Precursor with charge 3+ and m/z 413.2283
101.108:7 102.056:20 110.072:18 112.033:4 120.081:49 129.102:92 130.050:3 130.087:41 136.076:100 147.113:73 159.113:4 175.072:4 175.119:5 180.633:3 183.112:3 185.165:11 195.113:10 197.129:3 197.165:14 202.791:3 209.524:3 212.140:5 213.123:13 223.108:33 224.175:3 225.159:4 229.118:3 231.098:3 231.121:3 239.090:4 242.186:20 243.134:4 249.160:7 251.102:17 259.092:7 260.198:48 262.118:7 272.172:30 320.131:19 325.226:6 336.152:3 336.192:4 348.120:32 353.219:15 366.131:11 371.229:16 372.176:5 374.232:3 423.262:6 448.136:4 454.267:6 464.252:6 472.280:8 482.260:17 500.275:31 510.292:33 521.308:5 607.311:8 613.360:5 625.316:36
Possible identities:
#1 KLEELDSYIK, probability 0.99
PTMs: none; Calculated monoisotopic mass: 1236.6602 Da; Matched intensity: 73%; Bonds covered: 8 of 9; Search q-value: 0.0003; From protein: Zinc ABC transporter periplasmic zinc-binding protein (troA, S6A9A4); Observed mass: 1236.663 Da; Order not shown by the fragments: K1-L2
Fragment matches:
101.108 7 a1
102.056 20 imm E
110.072 18 ?
112.033 4 ?
120.081 49 ?
129.102 92 y1-H2O
130.050 3 ?
130.087 41 y1-NH3
136.076 100 imm Y
147.113 73 y1
159.113 4 ?
175.072 4 ?
175.119 5 ?
180.633 3 ?
183.112 3 ?
185.165 11 ?
195.113 10 ?
197.129 3 ?
197.165 14 ?
202.791 3 ?
209.524 3 ?
212.140 5 ?
213.123 13 ?
223.108 33 internal-SY-CO
224.175 3 b2-H2O
225.159 4 b2-NH3
229.118 3 internal-LD
231.098 3 internal-EE-CO
231.121 3 ?
239.090 4 ?
242.186 20 b2
243.134 4 internal-LE
249.160 7 ?
251.102 17 internal-SY
259.092 7 internal-EE
260.198 48 y2
262.118 7 ?
272.172 30 ?
320.131 19 ?
325.226 6 ?
336.152 3 ?
336.192 4 ?
348.120 32 internal-DSY-H2O
353.219 15 b3-H2O
366.131 11 internal-DSY
371.229 16 b3
372.176 5 internal-LEE
374.232 3 ?
423.262 6 y3
448.136 4 ?
454.267 6 ?
464.252 6 ?
472.280 8 a4
482.260 17 b4-H2O
500.275 31 b4
510.292 33 y4
521.308 5 ?
607.311 8 y5-H2O
613.360 5 b5
625.316 36 y5

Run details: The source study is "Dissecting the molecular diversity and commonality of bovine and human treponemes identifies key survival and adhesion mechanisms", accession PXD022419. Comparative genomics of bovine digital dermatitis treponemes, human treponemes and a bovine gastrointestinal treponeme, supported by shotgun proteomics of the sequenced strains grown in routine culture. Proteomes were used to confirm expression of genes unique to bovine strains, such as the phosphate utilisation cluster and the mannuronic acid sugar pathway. Sample details: organism: Treponema pedis; material: cell pellet. Enzyme: trypsin. MS/MS acquired on Q Exactive.